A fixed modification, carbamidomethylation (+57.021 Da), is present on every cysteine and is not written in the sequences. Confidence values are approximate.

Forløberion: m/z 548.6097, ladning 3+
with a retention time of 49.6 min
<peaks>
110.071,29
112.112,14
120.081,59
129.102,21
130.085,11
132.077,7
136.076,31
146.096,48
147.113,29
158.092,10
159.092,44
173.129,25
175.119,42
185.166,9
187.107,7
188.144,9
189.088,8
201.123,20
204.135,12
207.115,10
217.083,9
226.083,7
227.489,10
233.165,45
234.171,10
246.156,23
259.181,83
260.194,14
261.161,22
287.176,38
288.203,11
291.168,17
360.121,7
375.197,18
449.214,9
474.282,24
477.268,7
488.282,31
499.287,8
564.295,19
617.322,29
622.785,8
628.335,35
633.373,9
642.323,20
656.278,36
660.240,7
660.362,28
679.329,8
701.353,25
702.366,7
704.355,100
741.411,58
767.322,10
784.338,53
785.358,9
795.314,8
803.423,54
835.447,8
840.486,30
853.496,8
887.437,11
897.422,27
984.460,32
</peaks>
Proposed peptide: [Delta:H(2)C(2)]-IFINNEWHSSVSGK (85%) / another sequence or form (15%)
Calculated mass: 1642.8104 Da
Bonds covered: 10 of 13
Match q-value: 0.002
From protein: Aldehyde dehydrogenase 1A1 (ALDH1A1, P48644)
Protein positions: 23-36
Species: Bos taurus
Observed mass: 1642.807 Da
Order taken from the database: I1-F2, S10-V11
Fragment annotation:
<peaks>
110.071,29 <imm H>
112.112,14 <a1>
120.081,59 <imm F>
129.102,21 <y1-H2O>
130.085,11 <y1-NH3>
132.077,7 <unassigned>
136.076,31 <unassigned>
146.096,48 <unassigned>
147.113,29 <y1>
158.092,10 <unassigned>
159.092,44 <imm W>
173.129,25 <unassigned>
175.119,42 <unassigned>
185.166,9 <unassigned>
187.107,7 <y2-NH3>
188.144,9 <unassigned>
189.088,8 <unassigned>
201.123,20 <unassigned>
204.135,12 <y2>
207.115,10 <unassigned>
217.083,9 <unassigned>
226.083,7 <unassigned>
227.489,10 <unassigned>
233.165,45 <unassigned>
234.171,10 <unassigned>
246.156,23 <unassigned>
259.181,83 <a2>
260.194,14 <unassigned>
261.161,22 <unassigned>
287.176,38 <b2>
288.203,11 <unassigned>
291.168,17 <y3>
360.121,7 <unassigned>
375.197,18 <unassigned>
449.214,9 <unassigned>
474.282,24 <unassigned>
477.268,7 <y5>
488.282,31 <unassigned>
499.287,8 <unassigned>
564.295,19 <y6>
617.322,29 <unassigned>
622.785,8 <y11^2>
628.335,35 <b5>
633.373,9 <unassigned>
642.323,20 <unassigned>
656.278,36 <unassigned>
660.240,7 <unassigned>
660.362,28 <unassigned>
679.329,8 <y12^2>
701.353,25 <y7>
702.366,7 <unassigned>
704.355,100 <unassigned>
741.411,58 <unassigned>
767.322,10 <unassigned>
784.338,53 <unassigned>
785.358,9 <unassigned>
795.314,8 <unassigned>
803.423,54 <unassigned>
835.447,8 <unassigned>
840.486,30 <unassigned>
853.496,8 <unassigned>
887.437,11 <y8>
897.422,27 <unassigned>
984.460,32 <unassigned>
</peaks>

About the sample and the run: The sample was prepared from Bos taurus. Recorded for this sample: strain: Holstein; material: rumen epithelium. Proteins were cut into peptides with trypsin. Mass spectrometer Q Exactive HF, fragmentation HCD.